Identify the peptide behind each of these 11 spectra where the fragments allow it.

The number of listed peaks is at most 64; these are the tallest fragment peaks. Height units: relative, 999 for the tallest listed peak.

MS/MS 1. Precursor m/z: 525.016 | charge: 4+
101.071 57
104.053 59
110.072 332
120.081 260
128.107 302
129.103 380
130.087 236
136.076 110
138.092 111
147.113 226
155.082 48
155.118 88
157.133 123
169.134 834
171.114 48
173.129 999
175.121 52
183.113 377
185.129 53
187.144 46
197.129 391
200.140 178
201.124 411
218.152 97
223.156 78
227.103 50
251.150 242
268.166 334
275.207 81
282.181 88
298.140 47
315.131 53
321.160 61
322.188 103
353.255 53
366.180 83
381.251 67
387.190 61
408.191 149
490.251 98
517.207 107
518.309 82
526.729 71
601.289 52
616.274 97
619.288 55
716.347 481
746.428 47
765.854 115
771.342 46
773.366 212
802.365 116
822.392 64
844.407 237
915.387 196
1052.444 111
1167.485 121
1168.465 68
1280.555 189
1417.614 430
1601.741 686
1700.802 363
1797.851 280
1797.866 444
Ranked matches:
1) VTVPVAIHLDHGSSFESCAK (prob. 0.90)
Protein: Probable fructose-bisphosphate aldolase (fbaA, P13243)
Taxon: Bacillus subtilis
Measured neutral mass: 2096.035 Da
Annotation: 147.113: y1 +K | 218.152: y2 +A | 321.160: y3 +C | 408.191: y4 +S | 771.342: y7 +SFE | 915.387: y9 +GS | 1052.444: y10 +H | 526.729: y10++ | 1167.485: y11 +D | 1280.555: y12 +L | 1417.614: y13 +H | 765.854: y14++ +I | 1601.741: y15 +A | 1700.802: y16 +V | 1797.866: y17 +P | 201.124: b2 +VT | 129.103: y1-H2O | 130.087: y1-NH3 | 200.140: y2-H2O | 183.113: b2-H2O | 282.181: b3-H2O | 173.129: a2 | 157.133: internal AI-CO | 169.134: internal VP-CO | 171.114: internal VA | 185.129: internal AI | 197.129: internal VP | 223.156: internal IH-CO | 251.150: internal IH | 268.166: internal PVA | 322.188: internal AIH | 366.180: internal HLD | 381.251: internal PVAI | 518.309: internal PVAIH | 110.072: imm H | 120.081: imm F

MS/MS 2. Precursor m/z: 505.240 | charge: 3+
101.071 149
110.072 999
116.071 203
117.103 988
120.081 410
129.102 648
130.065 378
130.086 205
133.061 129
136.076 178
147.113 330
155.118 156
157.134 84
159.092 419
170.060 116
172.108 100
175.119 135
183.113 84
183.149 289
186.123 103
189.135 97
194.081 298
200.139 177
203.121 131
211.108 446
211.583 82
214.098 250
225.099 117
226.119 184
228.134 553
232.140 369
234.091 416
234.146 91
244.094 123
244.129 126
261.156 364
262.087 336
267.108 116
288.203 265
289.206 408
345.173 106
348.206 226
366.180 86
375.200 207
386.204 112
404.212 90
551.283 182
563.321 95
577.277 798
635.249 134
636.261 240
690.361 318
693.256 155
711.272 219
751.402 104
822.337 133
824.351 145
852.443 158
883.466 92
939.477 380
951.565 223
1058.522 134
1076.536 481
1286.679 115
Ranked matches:
1) EHNDTNILAMGE[+14.0157]R (prob. 0.80)
2) EHNDTNILAMGER[+14.0157] (prob. 0.05)
3) anything else (prob. 0.15)
Protein: Putative sugar phosphate isomerase YwlF (ywlF, P39156)
Taxon: Bacillus subtilis
Measured neutral mass: 1512.698 Da
Annotation for the leading candidate: 175.119: y1 +R | 375.200: y3 +GE[+14.0157] | 577.277: y5 +AM | 690.361: y6 +L | 267.108: b2 +EH | 711.272: b6 | 824.351: b7 +I | 693.256: b6-H2O | 110.072: imm H

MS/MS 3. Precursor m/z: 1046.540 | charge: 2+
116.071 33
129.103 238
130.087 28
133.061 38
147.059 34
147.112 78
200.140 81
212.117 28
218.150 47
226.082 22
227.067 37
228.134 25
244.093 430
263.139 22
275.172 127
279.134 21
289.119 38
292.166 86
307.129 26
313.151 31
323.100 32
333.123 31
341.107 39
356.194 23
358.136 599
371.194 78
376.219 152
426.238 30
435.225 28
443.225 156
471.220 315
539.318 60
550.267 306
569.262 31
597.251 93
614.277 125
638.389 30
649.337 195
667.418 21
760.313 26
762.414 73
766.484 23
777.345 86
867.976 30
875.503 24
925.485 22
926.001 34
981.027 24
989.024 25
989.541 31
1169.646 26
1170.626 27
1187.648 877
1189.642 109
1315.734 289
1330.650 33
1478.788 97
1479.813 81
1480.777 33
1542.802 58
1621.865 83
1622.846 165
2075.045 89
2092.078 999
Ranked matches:
1) DQNIE[+14.0157]YKPSQIIVC[+71.0371]TGAK (prob. 0.40)
2) anything else (prob. 0.60)
Measured neutral mass: 2091.065 Da
Annotation: 147.112: y1 +K | 218.150: y2 +A | 275.172: y3 +G | 376.219: y4 +T | 550.267: y5 +C[+71.0371] | 649.337: y6 +V | 762.414: y7 +I | 875.503: y8 +I | 1187.648: y11 +PSQ | 1315.734: y12 +K | 1478.788: y13 +Y | 1621.865: y14 +E[+14.0157] | 867.976: y15++ +I | 989.024: y17++ +QN | 244.093: b2 +DQ | 358.136: b3 +N | 471.220: b4 +I | 614.277: b5 +E[+14.0157] | 777.345: b6 +Y | 1330.650: b11 | 1542.802: b13 +IV | 129.103: y1-H2O | 130.087: y1-NH3 | 200.140: y2-H2O | 1169.646: y11-H2O | 1170.626: y11-NH3 | 226.082: b2-H2O | 227.067: b2-NH3 | 341.107: b3-NH3 | 597.251: b5-NH3 | 760.313: b6-NH3 | 443.225: a4 | 2092.078: precursor | 228.134: internal NI | 279.134: internal E[+14.0157]Y-CO | 289.119: internal E[+14.0157]Y-H2O | 292.166: internal YK | 307.129: internal E[+14.0157]Y | 313.151: internal PSQ | 333.123: internal C[+71.0371]TG | 356.194: internal QNI | 371.194: internal NIE[+14.0157] | 426.238: internal PSQI | 435.225: internal E[+14.0157]YK | 539.318: internal PSQII | 638.389: internal PSQIIV

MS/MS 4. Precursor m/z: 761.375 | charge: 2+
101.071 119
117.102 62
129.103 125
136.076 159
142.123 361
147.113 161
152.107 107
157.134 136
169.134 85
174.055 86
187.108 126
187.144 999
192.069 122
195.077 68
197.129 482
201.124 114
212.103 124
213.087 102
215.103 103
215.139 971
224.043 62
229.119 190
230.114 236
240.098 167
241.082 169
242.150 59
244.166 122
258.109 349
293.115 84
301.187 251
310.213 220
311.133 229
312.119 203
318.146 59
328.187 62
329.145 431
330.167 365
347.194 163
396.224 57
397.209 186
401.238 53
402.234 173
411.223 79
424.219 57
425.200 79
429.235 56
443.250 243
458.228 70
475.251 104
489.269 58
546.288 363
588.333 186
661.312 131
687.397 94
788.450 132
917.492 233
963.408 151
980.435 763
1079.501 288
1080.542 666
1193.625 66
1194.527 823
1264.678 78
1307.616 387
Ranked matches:
1) LTLDVW[+31.9898]TDGSTGPK (prob. 0.90)
Bonds covered: 11 of 13
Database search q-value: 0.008
Protein: DNA-directed RNA polymerase subunit alpha (rpoA, P20429)
Taxon: Bacillus subtilis
Measured neutral mass: 1520.735 Da
Annotation: 147.113: y1 +K | 244.166: y2 +P | 301.187: y3 +G | 402.234: y4 +T | 489.269: y5 +S | 546.288: y6 +G | 661.312: y7 +D | 980.435: y9 +W[+31.9898]T | 1079.501: y10 +V | 1194.527: y11 +D | 1307.616: y12 +L | 215.139: b2 +LT | 443.250: b4 +LD | 129.103: y1-H2O | 963.408: y9-NH3 | 197.129: b2-H2O | 310.213: b3-H2O | 187.144: a2 | 187.108: internal DV-CO | 201.124: internal LD-CO | 215.103: internal DV | 229.119: internal LD | 318.146: internal VW[+31.9898] | 328.187: internal LDV | 330.167: internal TLD | 429.235: internal TLDV

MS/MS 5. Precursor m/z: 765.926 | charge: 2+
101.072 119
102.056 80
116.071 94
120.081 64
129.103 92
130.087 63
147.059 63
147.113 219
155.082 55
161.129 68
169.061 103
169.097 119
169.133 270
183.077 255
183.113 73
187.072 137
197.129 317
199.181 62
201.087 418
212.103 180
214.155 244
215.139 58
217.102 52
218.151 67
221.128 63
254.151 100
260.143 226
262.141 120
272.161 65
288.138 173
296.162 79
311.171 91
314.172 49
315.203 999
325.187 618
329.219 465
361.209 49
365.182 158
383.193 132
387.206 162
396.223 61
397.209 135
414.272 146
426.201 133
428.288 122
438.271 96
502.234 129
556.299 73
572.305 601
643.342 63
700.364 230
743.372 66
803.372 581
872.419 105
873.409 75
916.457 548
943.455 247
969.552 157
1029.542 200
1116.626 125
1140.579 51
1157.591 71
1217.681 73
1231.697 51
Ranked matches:
1) E[+14.0157]GLTFDDVLLVPAK (prob. 0.85)
2) anything else (prob. 0.15)
Bonds covered: 7 of 13
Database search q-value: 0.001
Protein: Inosine-5'-monophosphate dehydrogenase (guaB, P21879)
Taxon: Bacillus subtilis
Measured neutral mass: 1529.837 Da
Annotation: 147.113: y1 +K | 218.151: y2 +A | 315.203: y3 +P | 414.272: y4 +V | 1116.626: y10 | 1217.681: y11 +T | 201.087: b2 +E[+14.0157]G | 314.172: b3 +L | 129.103: y1-H2O | 130.087: y1-NH3 | 183.077: b2-H2O | 296.162: b3-H2O | 397.209: b4-H2O | 873.409: b8-H2O | 116.071: a1 | 254.151: internal GLT-H2O | 272.161: internal GLT | 120.081: imm F

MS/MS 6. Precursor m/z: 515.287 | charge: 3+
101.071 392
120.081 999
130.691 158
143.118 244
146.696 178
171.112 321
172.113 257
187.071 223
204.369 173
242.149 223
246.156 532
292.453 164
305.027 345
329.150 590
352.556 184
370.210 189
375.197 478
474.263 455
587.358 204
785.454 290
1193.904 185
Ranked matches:
1) LGIQAFEPTLVEGR[+14.0157] (prob. 0.25)
2) LGIQAFEPTLVE[+14.0157]GR (prob. 0.15)
3) anything else (prob. 0.60)
Measured neutral mass: 1542.839 Da
Annotation for the leading candidate: 246.156: y2 +GR[+14.0157] | 375.197: y3 +E | 474.263: y4 +V | 587.358: y5 +L | 785.454: y7 +PT | 171.112: b2 +LG | 143.118: a2 | 187.071: internal EG | 242.149: internal IQ | 370.210: internal GIQA | 101.071: imm Q | 120.081: imm F

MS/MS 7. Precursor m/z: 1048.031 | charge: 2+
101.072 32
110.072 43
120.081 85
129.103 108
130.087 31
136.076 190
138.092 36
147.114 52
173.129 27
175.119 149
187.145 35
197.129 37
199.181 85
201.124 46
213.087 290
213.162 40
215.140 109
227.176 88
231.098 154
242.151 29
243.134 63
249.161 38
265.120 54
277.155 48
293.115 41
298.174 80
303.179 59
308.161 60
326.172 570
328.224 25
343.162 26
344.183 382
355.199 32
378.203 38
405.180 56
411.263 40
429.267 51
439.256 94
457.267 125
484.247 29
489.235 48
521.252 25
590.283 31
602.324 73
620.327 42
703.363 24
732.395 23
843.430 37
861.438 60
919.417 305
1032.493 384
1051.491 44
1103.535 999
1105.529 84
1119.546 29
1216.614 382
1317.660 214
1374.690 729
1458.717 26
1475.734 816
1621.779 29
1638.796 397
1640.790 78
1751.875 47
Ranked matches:
1) ETILYTGTIALN[-17.0265]GMLSMGAR (prob. 0.60)
2) anything else (prob. 0.40)
Measured neutral mass: 2094.047 Da
Annotation: 175.119: y1 +R | 303.179: y3 +GA | 521.252: y5 +SM | 919.417: y9 | 1032.493: y10 +L | 1103.535: y11 +A | 1216.614: y12 +I | 1317.660: y13 +T | 1374.690: y14 +G | 1475.734: y15 +T | 1638.796: y16 +Y | 1751.875: y17 +L | 231.098: b2 +ET | 344.183: b3 +I | 457.267: b4 +L | 620.327: b5 +Y | 1458.717: y15-NH3 | 1621.779: y16-NH3 | 213.087: b2-H2O | 326.172: b3-H2O | 439.256: b4-H2O | 602.324: b5-H2O | 703.363: b6-H2O | 861.438: b8-H2O | 429.267: a4 | 173.129: internal LS-CO | 187.145: internal TI-CO | 197.129: internal TI-H2O | 199.181: internal IL-CO | 201.124: internal LS | 215.140: internal TI | 227.176: internal IL | 249.161: internal LY-CO | 265.120: internal YT | 277.155: internal LY | 328.224: internal TIL | 378.203: internal LYT | 136.076: imm Y

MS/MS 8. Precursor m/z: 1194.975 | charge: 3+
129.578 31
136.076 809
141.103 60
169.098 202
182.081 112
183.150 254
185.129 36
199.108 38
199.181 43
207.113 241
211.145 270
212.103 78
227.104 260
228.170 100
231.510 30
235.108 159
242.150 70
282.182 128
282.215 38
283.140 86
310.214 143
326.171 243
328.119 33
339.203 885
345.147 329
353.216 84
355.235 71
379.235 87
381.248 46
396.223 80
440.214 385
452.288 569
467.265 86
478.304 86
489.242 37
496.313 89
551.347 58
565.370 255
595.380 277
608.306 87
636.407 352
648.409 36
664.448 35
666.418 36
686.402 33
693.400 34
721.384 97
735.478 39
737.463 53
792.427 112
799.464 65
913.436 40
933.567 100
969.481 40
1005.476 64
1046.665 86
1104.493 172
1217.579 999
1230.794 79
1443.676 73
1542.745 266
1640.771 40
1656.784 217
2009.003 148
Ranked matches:
1) GLDDADDRFVLPEVNPALAPLVSVVPLQLIAYY (prob. 0.90)
Bonds covered: 9 of 32
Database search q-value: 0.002
Protein: Glutamine--fructose-6-phosphate aminotransferase [isomerizing] (glmS, P0CI73)
Taxon: Bacillus subtilis
Measured neutral mass: 3581.903 Da
Annotation: 182.081: y1 +Y | 345.147: y2 +Y | 1104.493: b10 | 1217.579: b11 +L | 1443.676: b13 +PE | 1542.745: b14 +V | 1656.784: b15 +N | 969.481: b18++ +PAL | 2009.003: b19 +A | 282.182: internal PAL | 283.140: internal NPA | 310.214: internal VLP | 326.171: internal PEV | 339.203: internal PLQ | 353.216: internal PALA | 355.235: internal LQL | 381.248: internal APLV | 396.223: internal NPAL | 440.214: internal PEVN | 452.288: internal PLQL | 496.313: internal PLVSV | 565.370: internal PLQLI | 595.380: internal PLVSVV | 608.306: internal PEVNPA | 636.407: internal PLQLIA | 136.076: imm Y

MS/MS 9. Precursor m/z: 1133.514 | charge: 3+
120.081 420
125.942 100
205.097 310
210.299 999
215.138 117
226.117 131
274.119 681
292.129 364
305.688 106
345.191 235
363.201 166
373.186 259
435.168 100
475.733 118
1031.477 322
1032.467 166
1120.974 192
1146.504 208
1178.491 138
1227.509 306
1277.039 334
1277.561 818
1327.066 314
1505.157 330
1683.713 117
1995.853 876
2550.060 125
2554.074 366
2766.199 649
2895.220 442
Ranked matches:
1) FGSVLENVVVDEDTREANYDDSFYTE[+14.0157]NTR (prob. 0.35)
2) anything else (prob. 0.65)
Measured neutral mass: 3397.520 Da
Annotation: 1031.477: y8 | 1146.504: y9 +D | 1995.853: y16 | 1227.509: y20++ | 1277.039: y21++ +V | 2766.199: y23 +NV | 2895.220: y24 +E | 205.097: b2 +FG | 292.129: b3 +S | 1505.157: b26++ | 274.119: b3-H2O | 373.186: b4-H2O | 120.081: imm F

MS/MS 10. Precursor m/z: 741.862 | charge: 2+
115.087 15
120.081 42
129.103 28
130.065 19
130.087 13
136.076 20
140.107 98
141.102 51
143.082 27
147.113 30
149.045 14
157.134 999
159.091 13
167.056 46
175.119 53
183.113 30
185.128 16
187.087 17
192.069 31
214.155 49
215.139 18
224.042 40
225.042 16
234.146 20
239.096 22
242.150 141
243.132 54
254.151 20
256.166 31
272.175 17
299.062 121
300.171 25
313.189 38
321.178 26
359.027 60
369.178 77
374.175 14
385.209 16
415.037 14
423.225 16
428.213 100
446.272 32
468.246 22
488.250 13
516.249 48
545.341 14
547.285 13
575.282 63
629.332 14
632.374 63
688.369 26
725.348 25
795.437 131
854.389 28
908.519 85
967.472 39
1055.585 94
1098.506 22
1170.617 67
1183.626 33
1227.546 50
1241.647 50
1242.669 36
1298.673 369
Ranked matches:
1) AAIEMLENE[+14.0157]FSSK (prob. 0.35)
2) anything else (prob. 0.65)
Measured neutral mass: 1481.709 Da
Annotation: 147.113: y1 +K | 234.146: y2 +S | 321.178: y3 +S | 468.246: y4 +F | 725.348: y6 +NE[+14.0157] | 854.389: y7 +E | 967.472: y8 +L | 1098.506: y9 +M | 1227.546: y10 +E | 143.082: b2 +AA | 256.166: b3 +I | 385.209: b4 +E | 516.249: b5 +M | 629.332: b6 +L | 129.103: y1-H2O | 130.087: y1-NH3 | 115.087: a2 | 120.081: imm F

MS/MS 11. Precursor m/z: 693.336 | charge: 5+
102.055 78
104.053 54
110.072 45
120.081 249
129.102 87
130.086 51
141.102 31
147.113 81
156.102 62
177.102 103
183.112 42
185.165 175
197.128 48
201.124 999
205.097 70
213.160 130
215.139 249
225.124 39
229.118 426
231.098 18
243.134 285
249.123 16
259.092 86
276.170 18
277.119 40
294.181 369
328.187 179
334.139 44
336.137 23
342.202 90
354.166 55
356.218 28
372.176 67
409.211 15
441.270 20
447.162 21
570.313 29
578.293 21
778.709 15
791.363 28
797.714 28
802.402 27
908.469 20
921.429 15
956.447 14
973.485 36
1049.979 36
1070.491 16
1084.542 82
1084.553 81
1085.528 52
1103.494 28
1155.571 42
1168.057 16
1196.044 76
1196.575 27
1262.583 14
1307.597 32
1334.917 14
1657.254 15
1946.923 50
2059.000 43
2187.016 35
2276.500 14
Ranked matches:
1) DIVLELEEMGFEIEASHHEVAPGQHE[+14.0157]IDFK (prob. 0.35)
2) anything else (prob. 0.65)
Measured neutral mass: 3461.644 Da
Annotation: 147.113: y1 +K | 294.181: y2 +F | 409.211: y3 +D | 802.402: y6 +HE[+14.0157]I | 1084.542: y9 +PGQ | 1155.571: y10 +A | 578.293: y10++ | 778.709: y20+++ | 797.714: y21+++ +G | 229.118: b2 +DI | 328.187: b3 +V | 441.270: b4 +L | 570.313: b5 +E | 129.102: y1-H2O | 130.086: y1-NH3 | 276.170: y2-H2O | 201.124: a2 | 177.102: internal GF-CO | 185.165: internal IV-CO | 205.097: internal GF | 213.160: internal IV | 215.139: internal LE-CO | 225.124: internal LE-H2O | 231.098: internal EE-CO | 243.134: internal LE | 249.123: internal FE-CO | 259.092: internal EE | 277.119: internal FE | 334.139: internal GFE | 336.137: internal MGF | 342.202: internal VLE | 354.166: internal ELE-H2O | 356.218: internal LEL | 372.176: internal ELE | 102.055: imm E | 104.053: imm M | 110.072: imm H | 120.081: imm F

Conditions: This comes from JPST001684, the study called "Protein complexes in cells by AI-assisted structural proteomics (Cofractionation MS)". Sample organism: Bacillus subtilis subsp. subtilis str. 168. Digestion: trypsin. Note that the instrument was Q Exactive.